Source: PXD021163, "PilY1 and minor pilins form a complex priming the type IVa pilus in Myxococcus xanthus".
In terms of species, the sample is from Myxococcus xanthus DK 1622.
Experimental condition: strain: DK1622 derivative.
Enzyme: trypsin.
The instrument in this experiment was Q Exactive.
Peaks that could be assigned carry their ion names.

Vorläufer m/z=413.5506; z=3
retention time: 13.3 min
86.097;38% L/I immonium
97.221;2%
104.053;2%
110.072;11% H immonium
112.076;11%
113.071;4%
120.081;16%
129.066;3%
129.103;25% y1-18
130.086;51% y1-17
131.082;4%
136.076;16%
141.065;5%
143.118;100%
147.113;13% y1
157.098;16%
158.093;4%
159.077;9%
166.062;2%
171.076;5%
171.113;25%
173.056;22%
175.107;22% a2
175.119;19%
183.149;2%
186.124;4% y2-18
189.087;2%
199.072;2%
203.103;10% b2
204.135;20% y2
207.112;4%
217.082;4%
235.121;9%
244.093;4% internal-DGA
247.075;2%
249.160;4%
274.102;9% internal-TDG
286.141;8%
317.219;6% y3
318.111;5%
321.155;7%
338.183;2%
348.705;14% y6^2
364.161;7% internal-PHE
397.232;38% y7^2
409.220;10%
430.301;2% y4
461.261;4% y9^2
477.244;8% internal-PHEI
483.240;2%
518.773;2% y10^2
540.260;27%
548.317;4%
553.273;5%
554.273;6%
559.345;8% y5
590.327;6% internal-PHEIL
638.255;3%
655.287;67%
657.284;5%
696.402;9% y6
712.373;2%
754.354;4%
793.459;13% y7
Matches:
  TTDGAPHEILGK | confident, 99%
Calculated mass: 1237.6303 Da; Error: -0.2 ppm; Backbone bonds with an ion: 9 of 11; From protein: Lipoprotein (MXAN_5757, Q1D0C9); Position in protein: 99-110; Protein's organism: Myxococcus xanthus; Order taken from the database: G4-A5
Another precursor seems to contribute: AVDMAYR, charge 2, m/z 413.20; its peaks: b2 171.113, y1 175.119, b3 286.141, y2 338.183, y3 409.220, y4 540.260, y5 655.287, y6 754.354